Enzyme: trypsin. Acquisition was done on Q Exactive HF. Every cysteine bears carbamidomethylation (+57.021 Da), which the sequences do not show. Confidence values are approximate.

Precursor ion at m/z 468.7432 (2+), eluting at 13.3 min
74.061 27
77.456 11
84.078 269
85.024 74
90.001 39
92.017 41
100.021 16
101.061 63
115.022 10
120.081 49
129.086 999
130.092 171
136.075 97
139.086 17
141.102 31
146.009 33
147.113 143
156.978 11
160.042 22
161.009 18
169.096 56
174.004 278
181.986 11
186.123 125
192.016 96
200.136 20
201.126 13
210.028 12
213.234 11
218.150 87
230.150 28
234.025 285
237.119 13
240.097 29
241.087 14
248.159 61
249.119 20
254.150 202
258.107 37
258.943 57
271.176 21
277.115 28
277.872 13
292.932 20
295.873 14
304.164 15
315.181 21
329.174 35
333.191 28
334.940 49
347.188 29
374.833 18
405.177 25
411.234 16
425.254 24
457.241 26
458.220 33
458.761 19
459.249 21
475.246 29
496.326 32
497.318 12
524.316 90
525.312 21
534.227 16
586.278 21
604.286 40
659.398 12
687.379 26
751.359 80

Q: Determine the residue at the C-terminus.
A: Lysine [K].

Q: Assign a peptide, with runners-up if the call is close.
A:
- GKFEQEAK: 0.99

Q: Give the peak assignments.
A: 147.113 y1, 186.123 b2, 218.150 y2, 751.359 y6, 169.096 b2-NH3, 120.081 immonium F, 604.286 y5, 458.220 y4-NH3, 475.246 y4, 347.188 y3, 333.191 b3, 457.241 y4-H2O, 315.181 b3-H2O, 586.278 y5-H2O, 201.126 y2-NH3

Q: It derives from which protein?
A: PTS system sucrose-specific EIIBCA component (SP_1884, A0A0H2URK8), residues 2 to 9.

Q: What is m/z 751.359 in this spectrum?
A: m/z 751.359 is assigned as y6, that is, the last 6 residues (FEQEAK), charge 1+.

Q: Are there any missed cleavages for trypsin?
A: No cut occurred after K2, so the count is 1.

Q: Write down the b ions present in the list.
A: b2 and b3.